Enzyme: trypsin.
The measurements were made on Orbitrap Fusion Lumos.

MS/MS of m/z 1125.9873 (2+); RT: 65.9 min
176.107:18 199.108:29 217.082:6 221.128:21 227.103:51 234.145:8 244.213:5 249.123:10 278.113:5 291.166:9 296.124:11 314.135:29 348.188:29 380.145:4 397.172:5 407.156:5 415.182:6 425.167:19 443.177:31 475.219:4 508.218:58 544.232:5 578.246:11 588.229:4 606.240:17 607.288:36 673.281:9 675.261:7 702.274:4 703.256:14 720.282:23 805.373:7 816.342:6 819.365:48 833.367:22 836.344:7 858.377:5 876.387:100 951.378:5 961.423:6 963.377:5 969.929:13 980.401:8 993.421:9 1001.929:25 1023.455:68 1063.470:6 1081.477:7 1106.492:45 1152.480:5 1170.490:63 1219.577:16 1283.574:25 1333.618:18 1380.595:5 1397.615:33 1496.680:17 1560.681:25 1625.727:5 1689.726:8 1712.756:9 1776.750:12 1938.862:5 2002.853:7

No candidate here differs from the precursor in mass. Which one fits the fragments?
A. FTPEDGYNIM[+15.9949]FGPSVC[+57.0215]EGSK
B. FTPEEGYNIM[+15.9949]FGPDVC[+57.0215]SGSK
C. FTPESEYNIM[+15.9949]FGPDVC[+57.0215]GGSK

Select C (FTPESEYNIM[+15.9949]FGPDVC[+57.0215]GGSK). Tally of matched b and y ions: 7 for A, 7 for B and 19 for C.

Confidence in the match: near certain, 99%
Peaks accounted for:
234.145  y2
291.166  y3
348.188  y4
508.218  y5
607.288  y6
819.365  y8
876.387  y9
1023.455  y10
1170.490  y11
1283.574  y12
1397.615  y13
1560.681  y14
1689.726  y15
1776.750  y16
2002.853  y18
1001.929  y18++
249.123  b2
475.219  b4
1081.477  b9
858.377  y9-H2O
1106.492  y11-CH4SO
1152.480  y11-H2O
1219.577  y12-CH4SO
1333.618  y13-CH4SO
1380.595  y13-NH3
1496.680  y14-CH4SO
1625.727  y15-CH4SO
1712.756  y16-CH4SO
1938.862  y18-CH4SO
969.929  y18-CH4SO++
993.421  y18-NH3++
673.281  b6-H2O
836.344  b7-H2O
951.378  b8-NH3
1063.470  b9-H2O
221.128  a2
199.108  internal-TP
217.082  internal-ES
227.103  internal-PE
278.113  internal-YN
296.124  internal-PES-H2O
314.135  internal-PES
380.145  internal-SEY
407.156  internal-EYN
415.182  internal-TPES
443.177  internal-PESE
606.240  internal-PESEY
720.282  internal-PESEYN